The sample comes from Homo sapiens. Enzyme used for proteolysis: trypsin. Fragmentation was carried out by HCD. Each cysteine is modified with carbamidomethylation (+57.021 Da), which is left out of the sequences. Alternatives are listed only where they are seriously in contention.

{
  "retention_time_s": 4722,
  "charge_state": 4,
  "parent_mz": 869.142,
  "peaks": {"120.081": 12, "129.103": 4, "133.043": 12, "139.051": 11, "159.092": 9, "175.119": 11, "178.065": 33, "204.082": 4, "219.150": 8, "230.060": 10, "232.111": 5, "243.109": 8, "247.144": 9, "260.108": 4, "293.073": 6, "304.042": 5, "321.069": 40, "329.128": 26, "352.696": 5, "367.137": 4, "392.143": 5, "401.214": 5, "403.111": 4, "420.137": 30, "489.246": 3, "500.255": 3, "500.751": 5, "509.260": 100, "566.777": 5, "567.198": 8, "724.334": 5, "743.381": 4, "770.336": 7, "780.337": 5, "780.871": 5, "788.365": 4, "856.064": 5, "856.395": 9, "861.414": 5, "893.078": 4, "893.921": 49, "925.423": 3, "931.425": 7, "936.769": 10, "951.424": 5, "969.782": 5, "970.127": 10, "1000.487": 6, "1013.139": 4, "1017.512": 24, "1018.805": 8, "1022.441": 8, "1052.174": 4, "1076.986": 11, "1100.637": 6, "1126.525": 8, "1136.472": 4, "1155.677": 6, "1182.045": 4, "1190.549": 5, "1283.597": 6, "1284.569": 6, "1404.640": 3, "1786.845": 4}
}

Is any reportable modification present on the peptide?
Nope.

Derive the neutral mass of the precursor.
That works out to 3472.539 Da: (m/z − 1.00728) × 4.

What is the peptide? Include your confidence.
CCVFVNQWQVNHDPELWEDPSEFRPER
Estimated confidence: confident

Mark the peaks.
Imm-F	120.081
a1	133.043
Imm-W	159.092
y1	175.119
int. VF-CO	219.150
int. CV-CO	232.111
int. NQ	243.109
int. VF	247.144
int. CV	260.108
a2	293.073
b2	321.069
y5++	352.696
int. NHD	367.137
a3	392.143
y3	401.214
b3	420.137
int. FVNQ	489.246
y8-H2O++	500.255
y8-NH3++	500.751
y8++	509.260
y9++	566.777
b4	567.198
y11++	724.334
int. PELWED	770.336
y12++	780.871
y20+++	856.064
y20+++ isotope	856.395
y14++	893.921
y22+++	936.769
y15++	951.424
y23+++	969.782
y8-NH3	1000.487
y8	1017.512
y24+++	1018.805
y17++	1076.986
y18++	1126.525
y19-NH3++	1182.045
y19++	1190.549
y20++	1283.597
y22++	1404.640
y14	1786.845

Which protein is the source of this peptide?
Cytochrome P450 1A2 (CYP1A2, P05177), residues 405 to 431.

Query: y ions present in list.
y1, y3, y5, y8, y9, y11, y12, y14, y15, y17, y18, y19, y20, y22, y23 and y24.

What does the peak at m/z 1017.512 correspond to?
m/z 1017.512 is identified as y8, representing the last 8 residues (PSEFRPER), charge 1+.